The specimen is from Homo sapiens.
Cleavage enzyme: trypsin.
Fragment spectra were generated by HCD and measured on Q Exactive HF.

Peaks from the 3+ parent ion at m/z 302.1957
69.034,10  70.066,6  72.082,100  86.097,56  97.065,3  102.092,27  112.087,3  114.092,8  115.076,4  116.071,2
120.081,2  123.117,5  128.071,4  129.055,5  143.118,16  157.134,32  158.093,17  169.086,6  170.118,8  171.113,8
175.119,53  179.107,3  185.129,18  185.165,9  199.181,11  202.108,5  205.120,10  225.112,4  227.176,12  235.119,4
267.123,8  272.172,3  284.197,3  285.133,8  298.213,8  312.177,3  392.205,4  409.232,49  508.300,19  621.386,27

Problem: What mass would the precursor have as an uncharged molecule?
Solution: First m/z − 1.00728, then × 3: 903.565 Da.

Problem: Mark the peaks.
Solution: y1 (175.119) | y2 (312.177) | y3 (409.232) | y3^2 (205.120) | y4 (508.300) | y5 (621.386) | b2 (171.113) | b3 (284.197) | y1-NH3 (158.093) | y3-NH3 (392.205) | a2 (143.118) | int(AI-CO) (157.134) | int(AI) (185.129) | int(IL-CO) (199.181) | int(IL) (227.176) | int(PH) (235.119) | int(AIL) (298.213) | imm(P) (70.066) | imm(V) (72.082) | imm(L/I) (86.097) | imm(R-NH3) (112.087)

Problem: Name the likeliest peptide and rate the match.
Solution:
  VAILVPHR (0.99)

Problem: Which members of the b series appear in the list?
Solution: b2 and b3.